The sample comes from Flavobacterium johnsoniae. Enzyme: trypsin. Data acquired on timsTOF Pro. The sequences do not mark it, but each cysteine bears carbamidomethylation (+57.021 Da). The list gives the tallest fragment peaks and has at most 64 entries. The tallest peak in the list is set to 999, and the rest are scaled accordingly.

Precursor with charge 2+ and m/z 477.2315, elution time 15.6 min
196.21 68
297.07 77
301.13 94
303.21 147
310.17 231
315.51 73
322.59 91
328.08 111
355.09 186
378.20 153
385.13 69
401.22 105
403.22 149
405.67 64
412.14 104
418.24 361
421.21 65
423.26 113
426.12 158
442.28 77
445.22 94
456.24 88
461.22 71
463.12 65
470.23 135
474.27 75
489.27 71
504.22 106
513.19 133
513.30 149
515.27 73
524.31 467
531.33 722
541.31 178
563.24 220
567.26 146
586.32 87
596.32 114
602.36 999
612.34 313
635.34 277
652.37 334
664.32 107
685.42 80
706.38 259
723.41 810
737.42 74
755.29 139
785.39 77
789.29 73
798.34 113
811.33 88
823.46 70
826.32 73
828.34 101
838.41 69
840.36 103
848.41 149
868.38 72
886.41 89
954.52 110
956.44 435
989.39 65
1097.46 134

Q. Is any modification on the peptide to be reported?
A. None to report.

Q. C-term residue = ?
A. That is lysine (K).

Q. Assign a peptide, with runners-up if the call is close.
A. DDAQTIYK 99%

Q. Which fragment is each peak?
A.
y_2 310.17
y_3 423.26
y_4 524.31
y_5 652.37
y_6 723.41
y_7 838.41
y_5-NH3 635.34
y_6-NH3 706.38
b_4-H2O 412.14
b_5-H2O 513.19
TIY internal 378.20